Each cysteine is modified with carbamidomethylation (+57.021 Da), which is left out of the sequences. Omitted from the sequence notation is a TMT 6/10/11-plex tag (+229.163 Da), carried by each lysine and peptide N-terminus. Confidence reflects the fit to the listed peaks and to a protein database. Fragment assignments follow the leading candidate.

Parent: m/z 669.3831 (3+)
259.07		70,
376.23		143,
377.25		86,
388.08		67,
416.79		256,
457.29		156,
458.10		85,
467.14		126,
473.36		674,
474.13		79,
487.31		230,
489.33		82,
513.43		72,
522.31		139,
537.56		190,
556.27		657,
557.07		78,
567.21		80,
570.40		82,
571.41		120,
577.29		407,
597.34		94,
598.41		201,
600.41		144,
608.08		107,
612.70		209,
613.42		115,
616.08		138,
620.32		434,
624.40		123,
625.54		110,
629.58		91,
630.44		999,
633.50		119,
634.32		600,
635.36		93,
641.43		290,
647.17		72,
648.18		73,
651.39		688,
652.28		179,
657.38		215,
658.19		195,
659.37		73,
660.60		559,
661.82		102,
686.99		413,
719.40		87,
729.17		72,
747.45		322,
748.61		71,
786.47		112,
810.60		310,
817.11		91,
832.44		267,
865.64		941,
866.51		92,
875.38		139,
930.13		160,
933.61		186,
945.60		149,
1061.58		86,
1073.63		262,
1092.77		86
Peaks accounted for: 634.32 = y3 +KEE | 747.45 = y4 +L | 933.61 = y5 +W | 1061.58 = y6 +Q | 719.40 = b4 | 832.44 = b5 +L | 945.60 = b6 +L | 473.36 = b6(2+) | 1073.63 = b7 +Q | 537.56 = b7(2+) | 630.44 = b8(2+) +W | 686.99 = b9(2+) +L | 865.64 = b10(2+) +K | 930.13 = b11(2+) +E | 259.07 = y2-H2O | 635.36 = y3 iso1 | 748.61 = y4 iso1
Best candidate: YTPQLLQWLKEE
Chance of being right: 99%
Modified residues: only the fixed ones | Explained intensity: 41% | Backbone bonds with an ion: 8 of 11 | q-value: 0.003 | From protein: Delta-aminolevulinic acid dehydratase (ALAD, P13716) | Residues: 319-330 | Observed mass: 2005.127 Da | Specificity: one end was not made by the enzyme

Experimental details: organism=Homo sapiens. Sample details: fraction: 2. Digested with trypsin. Data were collected with CID fragmentation on Orbitrap Fusion Lumos. Fragment masses are of low resolution, good to about 0.5 m/z.